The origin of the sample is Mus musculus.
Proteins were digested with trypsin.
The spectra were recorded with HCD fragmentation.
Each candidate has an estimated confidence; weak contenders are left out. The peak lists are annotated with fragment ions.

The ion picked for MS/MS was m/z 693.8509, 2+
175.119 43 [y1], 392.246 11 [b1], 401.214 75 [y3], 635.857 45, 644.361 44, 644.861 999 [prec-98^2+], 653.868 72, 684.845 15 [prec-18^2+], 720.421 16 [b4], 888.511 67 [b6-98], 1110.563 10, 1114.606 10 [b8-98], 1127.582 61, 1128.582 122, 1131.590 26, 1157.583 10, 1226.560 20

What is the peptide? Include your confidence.
(tmtpro)-SISQVS(ph)PER, secure

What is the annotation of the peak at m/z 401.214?
The peak at m/z 401.214 is assigned to y3, which represents the last 3 residues (PER), charge 1+.

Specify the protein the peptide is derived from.
Phosphatidylinositol 4-kinase alpha (Pi4ka, E9Q3L2), residues 263 to 271.

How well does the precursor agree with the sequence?
The mass error is -0.3 ppm, as the calculated m/z is 693.8511.